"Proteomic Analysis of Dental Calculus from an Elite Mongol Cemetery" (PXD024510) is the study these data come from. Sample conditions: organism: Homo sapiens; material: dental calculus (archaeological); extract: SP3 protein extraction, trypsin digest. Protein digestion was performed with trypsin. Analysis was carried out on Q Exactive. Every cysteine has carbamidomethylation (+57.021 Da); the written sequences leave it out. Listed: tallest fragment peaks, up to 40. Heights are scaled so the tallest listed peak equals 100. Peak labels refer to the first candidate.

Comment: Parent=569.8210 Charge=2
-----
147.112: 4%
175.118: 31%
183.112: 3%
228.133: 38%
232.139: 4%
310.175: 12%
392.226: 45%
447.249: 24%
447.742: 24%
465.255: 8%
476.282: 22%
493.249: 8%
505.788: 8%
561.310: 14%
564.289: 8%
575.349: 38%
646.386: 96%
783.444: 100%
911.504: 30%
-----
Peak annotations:
* 175.118 = y1 +R
* 476.282 = y4 +TSL
* 575.349 = y5 +V
* 646.386 = y6 +A
* 783.444 = y7 +H
* 392.226 = y7++
* 911.504 = y8 +Q
* 505.788 = y9++ +V
* 228.133 = b3 +GAV
* 493.249 = b5 +QH
* 564.289 = b6 +A
* 447.249 = y8-H2O++
* 447.742 = y8-NH3++
* 465.255 = a5
* 561.310 = p-NH3++
Best hit: GAVQHAVTSLR - very high
Formula: C48H83N17O15 | Monoisotopic mass: 1137.6255 Da | Backbone bonds with an ion: 7 of 10 | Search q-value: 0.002 | Precursor neutral mass: 1137.627 Da